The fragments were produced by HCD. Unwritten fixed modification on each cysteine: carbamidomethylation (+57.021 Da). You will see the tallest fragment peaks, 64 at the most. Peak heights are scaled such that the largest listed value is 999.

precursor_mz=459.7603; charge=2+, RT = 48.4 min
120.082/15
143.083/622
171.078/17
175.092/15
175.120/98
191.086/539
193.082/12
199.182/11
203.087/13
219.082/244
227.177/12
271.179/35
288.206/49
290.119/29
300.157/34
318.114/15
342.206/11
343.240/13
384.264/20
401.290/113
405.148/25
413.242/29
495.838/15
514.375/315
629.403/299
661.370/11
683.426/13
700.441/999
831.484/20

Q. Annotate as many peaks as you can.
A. 175.120 (y1); 288.206 (y2); 401.290 (y3); 514.375 (y4); 629.403 (y5); 700.441 (y6); 831.484 (y7); 219.082 (b2); 290.119 (b3); 405.148 (b4); 271.179 (y2-NH3); 384.264 (y3-NH3); 191.086 (a2); 175.092 (internal MA-CO); 199.182 (internal IL-CO); 203.087 (internal MA); 227.177 (internal IL); 300.157 (internal ADI); 318.114 (internal MAD); 342.206 (internal DIL); 413.242 (internal ADIL)

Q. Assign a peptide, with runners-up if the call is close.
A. SMADILLR 99%

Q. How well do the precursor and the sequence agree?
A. Calculated m/z: 459.7575; error: +6.1 ppm.

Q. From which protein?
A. Protein VAC14 homolog (VAC14, Q08AM6), residues 568 to 575.

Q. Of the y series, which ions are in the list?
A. y1, y2, y3, y4, y5, y6 and y7.